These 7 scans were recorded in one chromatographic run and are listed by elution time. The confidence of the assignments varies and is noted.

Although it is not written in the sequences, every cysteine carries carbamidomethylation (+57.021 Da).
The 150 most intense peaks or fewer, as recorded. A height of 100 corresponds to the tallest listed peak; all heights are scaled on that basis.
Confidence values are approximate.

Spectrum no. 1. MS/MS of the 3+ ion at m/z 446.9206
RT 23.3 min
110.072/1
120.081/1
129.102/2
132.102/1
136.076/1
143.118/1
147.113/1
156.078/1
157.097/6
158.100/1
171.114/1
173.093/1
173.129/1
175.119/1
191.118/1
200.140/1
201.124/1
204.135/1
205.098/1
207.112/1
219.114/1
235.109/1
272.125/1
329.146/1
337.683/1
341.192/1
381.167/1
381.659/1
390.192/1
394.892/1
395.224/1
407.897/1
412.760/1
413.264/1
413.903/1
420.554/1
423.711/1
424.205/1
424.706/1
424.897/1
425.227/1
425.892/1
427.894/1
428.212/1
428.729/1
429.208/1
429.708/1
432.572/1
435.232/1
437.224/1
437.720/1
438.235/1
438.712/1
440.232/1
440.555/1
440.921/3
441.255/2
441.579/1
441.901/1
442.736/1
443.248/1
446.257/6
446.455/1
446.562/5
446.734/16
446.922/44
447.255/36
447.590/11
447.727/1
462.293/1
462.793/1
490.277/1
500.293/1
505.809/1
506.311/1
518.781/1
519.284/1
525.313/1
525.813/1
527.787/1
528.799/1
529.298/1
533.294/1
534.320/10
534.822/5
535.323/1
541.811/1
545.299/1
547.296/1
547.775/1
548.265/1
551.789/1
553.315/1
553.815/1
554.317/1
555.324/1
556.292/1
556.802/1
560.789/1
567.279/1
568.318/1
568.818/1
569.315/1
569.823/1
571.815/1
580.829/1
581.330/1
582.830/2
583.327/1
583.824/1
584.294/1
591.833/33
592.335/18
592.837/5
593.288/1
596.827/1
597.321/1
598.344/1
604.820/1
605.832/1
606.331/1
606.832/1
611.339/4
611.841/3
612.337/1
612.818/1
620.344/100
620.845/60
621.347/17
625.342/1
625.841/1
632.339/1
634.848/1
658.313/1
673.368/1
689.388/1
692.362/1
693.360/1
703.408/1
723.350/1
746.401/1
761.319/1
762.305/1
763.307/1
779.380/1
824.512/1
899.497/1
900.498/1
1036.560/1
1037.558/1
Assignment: VGDGSVLRTIHGK [fairly high, 90%]
Annotation: 110.07 Imm-H, 129.10 a2, 147.11 y1, 157.10 b2, 158.10 b2+i, 204.14 y2, 272.13 b3, 329.15 b4, 341.19 y3, 394.89 y11(3+), 395.22 y11(3+)+i, 412.76 y7(2+), 413.26 y7(2+)+i, 440.92 precursor-H2O(3+), 441.26 precursor-H2O(3+)+i, 443.25 b9(2+), 446.92 precursor(3+), 447.26 precursor(3+)+i, 447.59 precursor(3+)+2i, 462.29 y8(2+), 462.79 y8(2+)+i, 505.81 y9(2+), 506.31 y9(2+)+i, 525.31 y10-H2O(2+), 525.81 y10-H2O(2+)+i, 534.32 y10(2+), 534.82 y10(2+)+i, 535.32 y10(2+)+2i, 568.32 b11(2+), 568.82 b11(2+)+i, 569.32 b11(2+)+2i, 582.83 y11-H2O(2+), 583.33 y11-H2O(2+)+i, 583.82 y11-H2O(2+)+2i, 591.83 y11(2+), 592.34 y11(2+)+i, 592.84 y11(2+)+2i, 596.83 b12(2+), 611.34 y12-H2O(2+), 611.84 y12-H2O(2+)+i, 620.34 y12(2+), 620.85 y12(2+)+i, 621.35 y12(2+)+2i, 824.51 y7

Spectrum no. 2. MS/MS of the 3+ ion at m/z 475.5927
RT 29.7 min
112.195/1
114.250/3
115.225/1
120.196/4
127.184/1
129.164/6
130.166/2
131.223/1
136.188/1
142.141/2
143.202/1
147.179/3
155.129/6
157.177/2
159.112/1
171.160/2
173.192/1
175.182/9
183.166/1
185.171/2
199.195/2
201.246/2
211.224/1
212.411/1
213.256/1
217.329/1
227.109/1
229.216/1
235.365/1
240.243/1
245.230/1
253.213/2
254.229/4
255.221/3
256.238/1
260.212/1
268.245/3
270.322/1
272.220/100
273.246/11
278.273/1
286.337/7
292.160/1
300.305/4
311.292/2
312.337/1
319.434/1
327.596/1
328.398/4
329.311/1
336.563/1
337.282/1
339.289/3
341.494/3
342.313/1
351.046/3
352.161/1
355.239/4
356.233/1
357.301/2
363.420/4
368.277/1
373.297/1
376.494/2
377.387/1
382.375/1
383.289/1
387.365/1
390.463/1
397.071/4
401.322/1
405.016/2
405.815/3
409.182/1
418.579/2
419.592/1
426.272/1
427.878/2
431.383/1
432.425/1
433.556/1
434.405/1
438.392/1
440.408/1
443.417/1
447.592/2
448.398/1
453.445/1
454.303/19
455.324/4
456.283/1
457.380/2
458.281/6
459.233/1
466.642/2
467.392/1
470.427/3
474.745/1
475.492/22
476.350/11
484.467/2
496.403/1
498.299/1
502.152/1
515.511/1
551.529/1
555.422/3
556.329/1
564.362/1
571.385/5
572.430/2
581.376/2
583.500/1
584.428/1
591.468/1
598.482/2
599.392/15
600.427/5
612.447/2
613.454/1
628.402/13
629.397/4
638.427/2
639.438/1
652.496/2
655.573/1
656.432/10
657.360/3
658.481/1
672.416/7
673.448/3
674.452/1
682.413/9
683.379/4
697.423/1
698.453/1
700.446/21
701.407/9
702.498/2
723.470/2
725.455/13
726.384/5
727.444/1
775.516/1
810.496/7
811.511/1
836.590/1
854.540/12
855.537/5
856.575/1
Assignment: TPRPFTPGLADPR [low, 60%]
Annotation: none made

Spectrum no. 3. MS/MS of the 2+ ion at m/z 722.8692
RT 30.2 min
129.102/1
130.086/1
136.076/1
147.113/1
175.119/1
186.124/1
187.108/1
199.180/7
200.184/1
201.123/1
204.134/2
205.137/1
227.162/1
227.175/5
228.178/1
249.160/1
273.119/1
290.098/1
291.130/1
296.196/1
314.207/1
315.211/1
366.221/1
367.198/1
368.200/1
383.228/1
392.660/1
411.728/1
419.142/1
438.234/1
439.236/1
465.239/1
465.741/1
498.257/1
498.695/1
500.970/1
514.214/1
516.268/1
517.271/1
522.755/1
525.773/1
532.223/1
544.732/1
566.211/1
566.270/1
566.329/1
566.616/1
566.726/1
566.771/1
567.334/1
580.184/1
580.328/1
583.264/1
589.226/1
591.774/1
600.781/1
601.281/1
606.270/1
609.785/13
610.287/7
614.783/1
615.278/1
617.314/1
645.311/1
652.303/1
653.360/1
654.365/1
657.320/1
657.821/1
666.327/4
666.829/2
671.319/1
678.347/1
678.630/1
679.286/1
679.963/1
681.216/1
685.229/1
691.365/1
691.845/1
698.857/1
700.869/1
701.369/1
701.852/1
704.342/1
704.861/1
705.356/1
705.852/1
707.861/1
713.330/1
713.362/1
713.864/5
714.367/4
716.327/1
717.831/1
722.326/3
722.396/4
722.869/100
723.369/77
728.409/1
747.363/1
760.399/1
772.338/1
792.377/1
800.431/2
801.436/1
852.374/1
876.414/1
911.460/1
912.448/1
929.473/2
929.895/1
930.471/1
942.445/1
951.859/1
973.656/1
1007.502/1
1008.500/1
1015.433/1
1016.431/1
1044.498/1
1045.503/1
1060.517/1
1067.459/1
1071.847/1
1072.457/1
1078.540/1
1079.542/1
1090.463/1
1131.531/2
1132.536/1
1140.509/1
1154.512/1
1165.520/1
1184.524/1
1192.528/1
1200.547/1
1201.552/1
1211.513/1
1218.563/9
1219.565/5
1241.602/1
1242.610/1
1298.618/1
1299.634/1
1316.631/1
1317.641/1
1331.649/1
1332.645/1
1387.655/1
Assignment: LLSSDEFSKAYGK [high, 99%]
Annotation: 129.10 y1-H2O, 130.09 y1-NH3, 136.08 Imm-Y, 147.11 y1, 186.12 y2-H2O, 187.11 y2-NH3, 199.18 a2, 200.18 a2+i, 201.12 LS internal, 204.13 y2, 205.14 y2+i, 227.18 b2, 228.18 b2+i, 290.10 SSD internal, 296.20 b3-H2O, 314.21 b3, 315.21 b3+i, 367.20 y3, 368.20 y3+i, 383.23 b4-H2O, 419.14 SSDE internal, 438.23 y4, 439.24 y4+i, 465.24 y8(2+), 465.74 y8(2+)+i, 498.26 b5-H2O, 516.27 b5, 517.27 b5+i, 522.76 y9(2+), 566.27 y10(2+), 566.33 y5, 600.78 y11-H2O(2+), 601.28 y11-H2O(2+)+i, 609.79 y11(2+), 610.29 y11(2+)+i, 617.31 a6, 645.31 b6, 653.36 y6, 654.37 y6+i, 657.32 y12-H2O(2+), 657.82 y12-H2O(2+)+i, 666.33 y12(2+), 666.83 y12(2+)+i, 713.86 precursor-H2O(2+), 714.37 precursor-H2O(2+)+i, 722.87 precursor(2+), 723.37 precursor(2+)+i, 792.38 b7, 800.43 y7, 801.44 y7+i, 911.46 y8-H2O, 912.45 y8-NH3, 929.47 y8, 930.47 y8+i, 1007.50 b9, 1008.50 b9+i, 1044.50 y9, 1045.50 y9+i, 1078.54 b10, 1079.54 b10+i, 1131.53 y10, 1132.54 y10+i, 1200.55 y11-H2O, 1201.55 y11-H2O+i, 1218.56 y11, 1219.57 y11+i, 1241.60 b11, 1242.61 b11+i, 1298.62 b12, 1331.65 y12, 1332.65 y12+i

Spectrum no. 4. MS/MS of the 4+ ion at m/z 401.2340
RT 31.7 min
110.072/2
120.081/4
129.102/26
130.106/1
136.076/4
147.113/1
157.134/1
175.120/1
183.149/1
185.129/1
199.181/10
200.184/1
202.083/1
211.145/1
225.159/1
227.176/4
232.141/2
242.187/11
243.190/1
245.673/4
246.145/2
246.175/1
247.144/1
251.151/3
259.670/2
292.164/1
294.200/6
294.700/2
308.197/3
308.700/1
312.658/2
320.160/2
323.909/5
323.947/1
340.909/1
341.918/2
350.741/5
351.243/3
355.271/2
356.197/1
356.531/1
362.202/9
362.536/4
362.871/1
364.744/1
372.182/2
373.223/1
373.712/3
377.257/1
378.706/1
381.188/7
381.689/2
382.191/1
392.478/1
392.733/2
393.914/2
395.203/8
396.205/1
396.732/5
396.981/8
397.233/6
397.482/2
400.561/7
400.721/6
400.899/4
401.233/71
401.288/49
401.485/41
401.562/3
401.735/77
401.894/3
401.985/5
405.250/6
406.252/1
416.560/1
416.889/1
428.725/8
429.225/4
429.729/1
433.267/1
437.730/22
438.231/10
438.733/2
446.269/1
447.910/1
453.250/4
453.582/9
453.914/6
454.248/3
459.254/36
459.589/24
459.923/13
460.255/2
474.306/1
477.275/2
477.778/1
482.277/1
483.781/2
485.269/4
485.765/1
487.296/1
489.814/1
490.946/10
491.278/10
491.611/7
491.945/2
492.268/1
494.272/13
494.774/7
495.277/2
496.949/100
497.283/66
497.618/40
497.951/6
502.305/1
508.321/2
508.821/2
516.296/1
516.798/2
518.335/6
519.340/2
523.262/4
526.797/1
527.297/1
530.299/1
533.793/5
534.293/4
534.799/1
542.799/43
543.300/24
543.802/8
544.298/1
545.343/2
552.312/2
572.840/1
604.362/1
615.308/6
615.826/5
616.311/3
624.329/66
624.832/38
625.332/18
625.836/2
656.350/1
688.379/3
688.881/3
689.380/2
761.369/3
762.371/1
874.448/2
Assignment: ILKYPLLHTQYGR [high, 99%]
Annotation: 110.07 Imm-H, 136.08 Imm-Y, 175.12 y1, 183.15 PL-CO internal, 199.18 a2, 200.18 a2+i, 211.15 PL internal, 227.18 b2, 232.14 y2, 242.19 LK internal, 243.19 LK internal+i, 251.15 LH internal, 259.67 b4(2+), 292.16 KY internal, 308.20 b5(2+), 308.70 b5(2+)+i, 312.66 y5(2+), 355.27 b3, 362.20 y9(3+), 362.54 y9(3+)+i, 362.87 y9(3+)+2i, 372.18 y6-H2O(2+), 381.19 y6(2+), 381.69 y6(2+)+i, 382.19 y6(2+)+2i, 395.20 y3, 396.21 y3+i, 396.73 precursor-H2O(4+), 396.98 precursor-NH3(4+), 397.23 precursor-NH3(4+)+i, 397.48 precursor-NH3(4+)+2i, 401.23 precursor(4+), 401.49 precursor(4+)+i, 401.74 precursor(4+)+2i, 401.99 precursor(4+)+3i, 405.25 LKY internal, 406.25 LKY internal+i, 416.56 y10(3+), 428.73 y7-H2O(2+), 429.23 y7-H2O(2+)+i, 429.73 y7-H2O(2+)+2i, 437.73 y7(2+), 438.23 y7(2+)+i, 438.73 y7(2+)+2i, 459.25 y11(3+), 459.59 y11(3+)+i, 459.92 y11(3+)+2i, 460.26 y11(3+)+3i, 485.27 y8-H2O(2+), 489.81 b8(2+), 494.27 y8(2+), 494.77 y8(2+)+i, 495.28 y8(2+)+2i, 496.95 y12(3+), 497.28 y12(3+)+i, 497.62 y12(3+)+2i, 497.95 y12(3+)+3i, 502.31 LKYP internal, 518.34 b4, 519.34 b4+i, 523.26 y4, 533.79 y9-H2O(2+), 534.29 y9-H2O(2+)+i, 534.80 y9-H2O(2+)+2i, 542.80 y9(2+), 543.30 y9(2+)+i, 543.80 y9(2+)+2i, 544.30 y9(2+)+3i, 604.36 b10(2+), 624.33 y10(2+), 624.83 y10(2+)+i, 625.33 y10(2+)+2i, 625.84 y10(2+)+3i, 688.38 y11(2+), 688.88 y11(2+)+i, 689.38 y11(2+)+2i, 761.37 y6, 762.37 y6+i, 874.45 y7

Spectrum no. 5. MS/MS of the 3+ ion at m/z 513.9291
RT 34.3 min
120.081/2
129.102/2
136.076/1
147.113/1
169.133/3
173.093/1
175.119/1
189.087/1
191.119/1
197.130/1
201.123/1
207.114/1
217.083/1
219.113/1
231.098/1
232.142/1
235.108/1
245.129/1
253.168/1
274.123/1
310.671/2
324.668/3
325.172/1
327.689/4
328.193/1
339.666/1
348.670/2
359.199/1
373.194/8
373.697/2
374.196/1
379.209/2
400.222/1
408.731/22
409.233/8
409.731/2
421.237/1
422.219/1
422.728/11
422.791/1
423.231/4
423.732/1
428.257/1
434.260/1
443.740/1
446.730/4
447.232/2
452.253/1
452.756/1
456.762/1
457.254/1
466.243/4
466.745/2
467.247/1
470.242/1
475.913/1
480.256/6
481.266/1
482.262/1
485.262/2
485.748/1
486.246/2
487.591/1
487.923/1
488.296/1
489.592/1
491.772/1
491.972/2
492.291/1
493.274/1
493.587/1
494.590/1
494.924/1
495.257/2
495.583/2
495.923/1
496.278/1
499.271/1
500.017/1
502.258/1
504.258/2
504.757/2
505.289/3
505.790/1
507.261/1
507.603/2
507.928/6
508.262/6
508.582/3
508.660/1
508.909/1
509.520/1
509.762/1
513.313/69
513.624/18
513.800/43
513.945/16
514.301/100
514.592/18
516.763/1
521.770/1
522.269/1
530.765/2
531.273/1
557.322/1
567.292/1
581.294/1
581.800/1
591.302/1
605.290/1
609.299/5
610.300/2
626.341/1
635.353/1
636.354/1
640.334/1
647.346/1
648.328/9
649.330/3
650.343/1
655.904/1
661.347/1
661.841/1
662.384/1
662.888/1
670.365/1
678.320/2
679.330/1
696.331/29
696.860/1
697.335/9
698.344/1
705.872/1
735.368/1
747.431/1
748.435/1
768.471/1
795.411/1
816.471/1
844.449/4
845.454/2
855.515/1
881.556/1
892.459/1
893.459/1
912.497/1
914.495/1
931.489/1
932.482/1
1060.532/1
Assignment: FARLCPVSETFGR [high, 99%]
Annotation: 120.08 Imm-F, 169.13 PV-CO internal, 175.12 y1, 189.09 SE-CO internal, 191.12 a2, 197.13 PV internal, 217.08 SE internal, 219.11 b2, 231.10 ET internal, 232.14 y2, 274.12 LC internal, 324.67 b5(2+), 325.17 b5(2+)+i, 339.67 y6-H2O(2+), 348.67 y6(2+), 373.19 b6(2+), 373.70 b6(2+)+i, 374.20 b6(2+)+2i, 379.21 y3, 422.73 b7(2+), 423.23 b7(2+)+i, 423.73 b7(2+)+2i, 446.73 y8(2+), 447.23 y8(2+)+i, 466.24 b8(2+), 466.75 b8(2+)+i, 467.25 b8(2+)+2i, 470.24 LCPV internal, 480.26 y4, 488.30 b4, 507.93 precursor-H2O(3+), 508.26 precursor-H2O(3+)+i, 530.77 b9(2+), 581.29 b10(2+), 581.80 b10(2+)+i, 609.30 y5, 610.30 y5+i, 648.33 b5, 649.33 b5+i, 678.32 y6-H2O, 679.33 y6-H2O+i, 696.33 y6, 696.86 y12(2+), 697.34 y6+i, 698.34 y6+2i, 844.45 b7, 845.45 b7+i, 892.46 y8, 893.46 y8+i, 931.49 b8, 1060.53 b9

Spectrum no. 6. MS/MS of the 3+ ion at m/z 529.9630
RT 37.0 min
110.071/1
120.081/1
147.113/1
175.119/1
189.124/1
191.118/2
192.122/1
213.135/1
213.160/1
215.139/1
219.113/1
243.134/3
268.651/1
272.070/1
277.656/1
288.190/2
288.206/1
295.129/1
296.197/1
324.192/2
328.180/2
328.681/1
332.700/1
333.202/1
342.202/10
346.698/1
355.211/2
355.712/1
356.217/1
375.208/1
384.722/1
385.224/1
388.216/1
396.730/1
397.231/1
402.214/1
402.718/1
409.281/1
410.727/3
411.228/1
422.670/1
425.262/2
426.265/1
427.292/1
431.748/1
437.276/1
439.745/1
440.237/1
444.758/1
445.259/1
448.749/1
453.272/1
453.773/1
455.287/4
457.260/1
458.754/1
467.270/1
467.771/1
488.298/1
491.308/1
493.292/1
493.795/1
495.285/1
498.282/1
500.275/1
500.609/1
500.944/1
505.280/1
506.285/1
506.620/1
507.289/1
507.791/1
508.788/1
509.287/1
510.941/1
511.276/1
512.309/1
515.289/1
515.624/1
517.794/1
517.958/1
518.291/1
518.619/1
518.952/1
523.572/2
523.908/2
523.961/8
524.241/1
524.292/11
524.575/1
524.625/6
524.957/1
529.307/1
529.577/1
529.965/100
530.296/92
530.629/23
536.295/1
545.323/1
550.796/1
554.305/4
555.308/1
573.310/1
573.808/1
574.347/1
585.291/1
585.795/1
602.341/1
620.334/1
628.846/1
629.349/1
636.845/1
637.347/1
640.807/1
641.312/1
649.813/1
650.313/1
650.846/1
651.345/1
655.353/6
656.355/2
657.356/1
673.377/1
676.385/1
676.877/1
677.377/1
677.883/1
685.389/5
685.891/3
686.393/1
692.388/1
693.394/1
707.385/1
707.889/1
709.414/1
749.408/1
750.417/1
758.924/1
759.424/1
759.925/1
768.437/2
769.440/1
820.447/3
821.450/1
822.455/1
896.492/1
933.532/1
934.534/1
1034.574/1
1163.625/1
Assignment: AFIRGFQLTEHLR [high, 99%]
Annotation: 110.07 Imm-H, 120.08 Imm-F, 175.12 y1, 191.12 a2, 192.12 a2+i, 213.14 y3(2+), 215.14 LT internal, 219.11 b2, 268.65 y4-H2O(2+), 277.66 y4(2+), 288.21 y2, 328.18 y5(2+), 328.68 y5(2+)+i, 346.70 b6(2+), 384.72 y6(2+), 385.22 y6(2+)+i, 402.21 b7-NH3(2+), 402.72 b7-NH3(2+)+i, 410.73 b7(2+), 411.23 b7(2+)+i, 425.26 y3, 426.27 y3+i, 439.75 y7-H2O(2+), 440.24 y7-NH3(2+), 448.75 y7(2+), 457.26 y11(3+), 458.75 b8-NH3(2+), 467.27 b8(2+), 467.77 b8(2+)+i, 488.30 b4, 506.29 y12(3+), 506.62 y12(3+)+i, 508.79 b9-H2O(2+), 509.29 b9-H2O(2+)+i, 517.79 b9(2+), 518.29 b9(2+)+i, 523.96 precursor-H2O(3+), 524.29 precursor-NH3(3+), 524.63 precursor-NH3(3+)+i, 524.96 precursor-NH3(3+)+2i, 529.97 precursor(3+), 530.30 precursor(3+)+i, 530.63 precursor(3+)+2i, 536.30 y4-H2O, 545.32 b5, 550.80 y9(2+), 554.31 y4, 555.31 y4+i, 573.31 b10-H2O(2+), 573.81 b10-H2O(2+)+i, 620.33 y10-NH3(2+), 628.85 y10(2+), 629.35 y10(2+)+i, 637.35 y5-H2O, 650.85 b11(2+), 651.35 b11(2+)+i, 655.35 y5, 656.36 y5+i, 657.36 y5+2i, 676.39 y11-H2O(2+), 676.88 y11-NH3(2+), 677.38 y11-NH3(2+)+i, 677.88 y11-NH3(2+)+2i, 685.39 y11(2+), 685.89 y11(2+)+i, 686.39 y11(2+)+2i, 692.39 b6, 693.39 b6+i, 707.39 b12(2+), 707.89 b12(2+)+i, 758.92 y12(2+), 759.42 y12(2+)+i, 759.93 y12(2+)+2i, 768.44 y6, 769.44 y6+i, 820.45 b7, 821.45 b7+i, 822.46 b7+2i, 896.49 y7, 933.53 b8, 934.53 b8+i, 1034.57 b9, 1163.63 b10

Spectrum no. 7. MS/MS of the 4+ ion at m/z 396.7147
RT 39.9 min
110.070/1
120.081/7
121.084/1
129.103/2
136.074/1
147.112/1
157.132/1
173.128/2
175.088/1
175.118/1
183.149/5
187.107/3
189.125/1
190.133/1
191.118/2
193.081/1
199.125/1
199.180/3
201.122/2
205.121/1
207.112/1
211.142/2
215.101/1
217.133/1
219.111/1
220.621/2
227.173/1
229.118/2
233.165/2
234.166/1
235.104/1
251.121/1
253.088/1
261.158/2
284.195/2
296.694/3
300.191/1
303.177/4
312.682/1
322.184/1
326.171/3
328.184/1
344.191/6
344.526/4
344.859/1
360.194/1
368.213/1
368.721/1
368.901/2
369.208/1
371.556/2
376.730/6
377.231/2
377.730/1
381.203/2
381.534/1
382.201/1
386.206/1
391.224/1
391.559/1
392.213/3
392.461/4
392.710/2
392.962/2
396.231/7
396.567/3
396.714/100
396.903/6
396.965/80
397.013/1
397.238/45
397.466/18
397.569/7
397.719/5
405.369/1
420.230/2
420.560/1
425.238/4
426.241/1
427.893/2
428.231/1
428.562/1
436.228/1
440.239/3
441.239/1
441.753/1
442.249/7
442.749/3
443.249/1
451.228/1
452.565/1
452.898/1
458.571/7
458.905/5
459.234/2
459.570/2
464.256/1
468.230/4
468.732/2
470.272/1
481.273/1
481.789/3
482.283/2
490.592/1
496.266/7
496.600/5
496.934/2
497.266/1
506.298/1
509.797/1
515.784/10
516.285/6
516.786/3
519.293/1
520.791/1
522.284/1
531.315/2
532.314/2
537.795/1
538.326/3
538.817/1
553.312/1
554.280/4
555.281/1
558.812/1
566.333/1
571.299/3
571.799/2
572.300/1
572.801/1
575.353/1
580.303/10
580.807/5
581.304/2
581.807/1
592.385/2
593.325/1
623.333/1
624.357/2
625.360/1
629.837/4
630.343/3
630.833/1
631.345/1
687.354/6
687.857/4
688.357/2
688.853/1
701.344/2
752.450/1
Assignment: PLDVEFMKALHQR [high, 99%]
Annotation: 110.07 Imm-H, 120.08 Imm-F, 121.08 Imm-F+i, 175.12 y1, 183.15 a2, 187.11 DV-CO internal, 201.12 LD-CO internal, 211.14 b2, 215.10 DV internal, 220.62 y3(2+), 229.12 LD internal, 303.18 y2, 312.68 y5(2+), 322.18 ALH internal, 326.17 b3, 328.18 LDV internal, 344.19 y8(3+), 344.53 y8(3+)+i, 344.86 y8(3+)+2i, 368.21 y6-NH3(2+), 376.73 y6(2+), 377.23 y6(2+)+i, 377.73 y6(2+)+2i, 392.21 precursor-H2O(4+), 392.46 precursor-NH3(4+), 392.71 precursor-NH3(4+)+i, 392.96 precursor-NH3(4+)+2i, 396.71 precursor(4+), 396.97 precursor(4+)+i, 420.23 y10(3+), 425.24 b4, 426.24 b4+i, 427.89 b11(3+), 428.23 b11(3+)+i, 428.56 b11(3+)+2i, 440.24 y3, 441.24 y3+i, 442.25 y7(2+), 442.75 y7(2+)+i, 443.25 y7(2+)+2i, 458.57 y11(3+), 458.91 y11(3+)+i, 496.27 y12(3+), 496.60 y12(3+)+i, 496.93 y12(3+)+2i, 497.27 y12(3+)+3i, 515.78 y8(2+), 516.29 y8(2+)+i, 516.79 y8(2+)+2i, 553.31 y4, 554.28 b5, 555.28 b5+i, 571.30 y9-H2O(2+), 571.80 y9-H2O(2+)+i, 572.30 y9-H2O(2+)+2i, 572.80 y9-H2O(2+)+3i, 580.30 y9(2+), 580.81 y9(2+)+i, 581.30 y9(2+)+2i, 581.81 y9(2+)+3i, 624.36 y5, 625.36 y5+i, 629.84 y10(2+), 630.34 y10(2+)+i, 687.35 y11(2+), 687.86 y11(2+)+i, 688.36 y11(2+)+2i, 688.85 y11(2+)+3i, 701.34 b6, 752.45 y6

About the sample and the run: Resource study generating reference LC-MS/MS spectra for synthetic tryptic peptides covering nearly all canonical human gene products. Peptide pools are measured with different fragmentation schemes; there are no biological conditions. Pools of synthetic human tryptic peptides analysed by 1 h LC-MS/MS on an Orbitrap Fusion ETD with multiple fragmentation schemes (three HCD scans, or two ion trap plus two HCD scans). The data were collected using HCD fragmentation. Sample: chemically synthesised peptides.